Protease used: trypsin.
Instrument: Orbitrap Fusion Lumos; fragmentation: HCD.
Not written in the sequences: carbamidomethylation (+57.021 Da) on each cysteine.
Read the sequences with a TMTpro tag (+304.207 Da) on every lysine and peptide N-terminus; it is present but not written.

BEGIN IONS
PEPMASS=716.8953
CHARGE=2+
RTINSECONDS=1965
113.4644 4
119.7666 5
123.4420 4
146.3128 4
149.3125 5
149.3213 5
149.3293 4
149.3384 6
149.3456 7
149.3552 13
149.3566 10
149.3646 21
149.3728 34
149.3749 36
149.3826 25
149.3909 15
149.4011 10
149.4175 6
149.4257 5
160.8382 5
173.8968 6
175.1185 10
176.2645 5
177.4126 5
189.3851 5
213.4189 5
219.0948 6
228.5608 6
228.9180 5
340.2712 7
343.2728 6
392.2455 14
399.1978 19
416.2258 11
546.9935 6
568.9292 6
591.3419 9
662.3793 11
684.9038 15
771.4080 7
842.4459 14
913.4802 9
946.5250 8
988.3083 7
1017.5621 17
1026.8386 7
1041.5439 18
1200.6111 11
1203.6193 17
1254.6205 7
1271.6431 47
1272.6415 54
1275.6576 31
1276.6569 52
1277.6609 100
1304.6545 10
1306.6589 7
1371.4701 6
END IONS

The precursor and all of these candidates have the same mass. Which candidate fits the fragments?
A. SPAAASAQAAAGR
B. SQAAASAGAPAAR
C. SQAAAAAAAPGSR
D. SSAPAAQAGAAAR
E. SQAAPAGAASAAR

Answer: C, SQAAAAAAAPGSR. b and y ions matched to peaks: 3 for A, 8 for B, 11 for C, 3 for D and 8 for E.

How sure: 99%
Peak identities:
y1 +R: 175.1185
y4 +PGS: 416.2258
y9: 771.4080
y10 +A: 842.4459
y11 +A: 913.4802
y12 +Q: 1041.5439
b1 +S: 392.2455
b3 +QA: 591.3419
b4 +A: 662.3793
b8: 946.5250
b9 +A: 1017.5621
y4-NH3: 399.1978